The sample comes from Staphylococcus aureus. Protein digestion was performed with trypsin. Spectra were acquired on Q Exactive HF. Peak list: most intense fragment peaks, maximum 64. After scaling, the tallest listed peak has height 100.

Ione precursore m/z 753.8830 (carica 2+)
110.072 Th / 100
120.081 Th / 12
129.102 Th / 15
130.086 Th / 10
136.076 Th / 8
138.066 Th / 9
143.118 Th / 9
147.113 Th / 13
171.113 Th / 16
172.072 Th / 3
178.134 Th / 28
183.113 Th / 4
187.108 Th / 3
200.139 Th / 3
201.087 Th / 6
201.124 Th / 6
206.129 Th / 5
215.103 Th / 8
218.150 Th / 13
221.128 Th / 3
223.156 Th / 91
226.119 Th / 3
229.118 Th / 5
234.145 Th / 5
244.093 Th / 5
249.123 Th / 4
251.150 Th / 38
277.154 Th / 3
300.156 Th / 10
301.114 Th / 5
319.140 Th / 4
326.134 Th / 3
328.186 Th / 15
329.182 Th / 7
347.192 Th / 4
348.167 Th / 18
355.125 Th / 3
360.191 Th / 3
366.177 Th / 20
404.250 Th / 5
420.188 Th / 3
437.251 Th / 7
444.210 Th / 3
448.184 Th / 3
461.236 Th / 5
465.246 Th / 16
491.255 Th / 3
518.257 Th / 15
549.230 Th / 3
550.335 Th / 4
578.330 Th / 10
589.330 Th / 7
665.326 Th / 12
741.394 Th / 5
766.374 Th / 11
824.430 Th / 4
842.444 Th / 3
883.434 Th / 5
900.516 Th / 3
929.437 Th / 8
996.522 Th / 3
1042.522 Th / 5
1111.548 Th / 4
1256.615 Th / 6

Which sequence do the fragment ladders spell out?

Converting the precursor at m/z 753.8830 (2+) to neutral mass gives 1505.751 Da.

Start at 19.018 (water plus a proton) and follow the y series from the C-terminus:
y1 147.113: +128.095 = K
y2 218.150: +71.037 = A
y3 347.192: +129.042 = E
y4 461.236: +114.044 = N
y5 518.257: +57.021 = G
y6 665.326: +147.069 = F
y7 766.374: +101.048 = T
y8 929.437: +163.063 = Y
y9 1042.522: +113.085 = L/I
y11 1256.615: +214.093 = perhaps D + V (order unknown)
From the final y ion to the whole peptide (MH+): 250.14 = perhaps H + L/I (order unknown)

Beginning at a proton (1.007), read the b ions from the N-terminus:
b2 251.150: +250.143 = perhaps H + L/I (order unknown)
b3 366.177: +115.027 = D
b4 465.246: +99.069 = V
b5 578.330: +113.084 = L/I
b6 741.394: +163.064 = Y
b7 842.444: +101.050 = T

Sequence with mass gaps: {250.143}DVLYTFGNEAK. Read L as L or I.

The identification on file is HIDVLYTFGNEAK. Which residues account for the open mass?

- HI: calculated 250.143, observed 250.143
Peptide mass: 1505.751 Da (calculated).

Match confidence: high
Fragment matches: 110.072 is immonium H; 120.081 is immonium F; 129.102 is y1-18; 130.086 is y1-17; 136.076 is immonium Y; 147.113 is y1; 172.072 is internal-GN; 187.108 is internal-DV-28; 200.139 is y2-18; 201.087 is internal-EA; 201.124 is y2-17; 215.103 is internal-DV; 218.150 is y2; 221.128 is internal-TF-28; 223.156 is a2; 229.118 is internal-ID; 244.093 is internal-NE; 249.123 is internal-TF; 251.150 is b2; 277.154 is internal-LY; 301.114 is internal-GNE; 319.140 is internal-FGN; 328.186 is internal-IDV; 329.182 is y3-18; 347.192 is y3; 348.167 is b3-18; 366.177 is b3; 420.188 is internal-TFGN; 437.251 is a4; 444.210 is y4-17; 448.184 is internal-FGNE; 461.236 is y4; 465.246 is b4; 518.257 is y5; 550.335 is a5; 578.330 is b5; 665.326 is y6; 741.394 is b6; 766.374 is y7; 824.430 is b7-18; 842.444 is b7; 929.437 is y8; 1042.522 is y9; 1256.615 is y11